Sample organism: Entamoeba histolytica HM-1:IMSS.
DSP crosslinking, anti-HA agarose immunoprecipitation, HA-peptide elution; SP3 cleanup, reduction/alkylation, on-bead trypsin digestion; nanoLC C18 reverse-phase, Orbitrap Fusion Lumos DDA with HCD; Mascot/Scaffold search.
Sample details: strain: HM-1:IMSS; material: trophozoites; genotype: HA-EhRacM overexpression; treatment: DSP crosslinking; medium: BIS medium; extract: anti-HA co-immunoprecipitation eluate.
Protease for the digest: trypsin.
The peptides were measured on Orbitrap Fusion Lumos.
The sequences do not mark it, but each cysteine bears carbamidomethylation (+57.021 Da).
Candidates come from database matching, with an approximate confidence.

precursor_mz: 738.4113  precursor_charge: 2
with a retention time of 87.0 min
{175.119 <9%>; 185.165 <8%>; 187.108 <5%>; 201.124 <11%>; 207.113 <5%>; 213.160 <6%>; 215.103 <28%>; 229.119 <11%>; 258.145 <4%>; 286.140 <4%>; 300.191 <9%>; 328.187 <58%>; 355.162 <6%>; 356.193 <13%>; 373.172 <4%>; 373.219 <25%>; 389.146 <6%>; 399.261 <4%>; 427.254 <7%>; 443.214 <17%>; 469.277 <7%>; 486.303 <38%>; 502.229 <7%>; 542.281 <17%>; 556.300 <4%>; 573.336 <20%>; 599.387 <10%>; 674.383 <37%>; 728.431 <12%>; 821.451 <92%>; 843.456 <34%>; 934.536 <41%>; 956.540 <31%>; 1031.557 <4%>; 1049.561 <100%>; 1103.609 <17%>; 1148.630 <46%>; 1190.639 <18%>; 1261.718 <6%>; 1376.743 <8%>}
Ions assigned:
175.119,y1
373.219,y3
486.303,y4
573.336,y5
674.383,y6
821.451,y7
934.536,y8
1049.561,y9
1148.630,y10
1261.718,y11
1376.743,y12
215.103,b2
328.187,b3
427.254,b4
542.281,b5
356.193,y3-NH3
469.277,y4-NH3
1031.557,y9-H2O
187.108,a2
300.191,a3
399.261,a4
185.165,int(IV-CO)
201.124,int(SL)
213.160,int(IV)
229.119,int(DI)
443.214,int(DIVD)
Sequences that fit: {"VDIVDIFTSLPTR": 0.99}
Modified residues: none
Formula: C67H110N16O21
Share of listed intensity explained: 80%
Cleavages seen: 11 of 12
Source protein: Serine-threonine-isoleucine rich protein (EHI_098510, C4LXD1)
Position in protein: 1110-1122
Species: Entamoeba histolytica
Neutral mass: 1474.808 Da
Order not fixed by the main ion series: P11-T12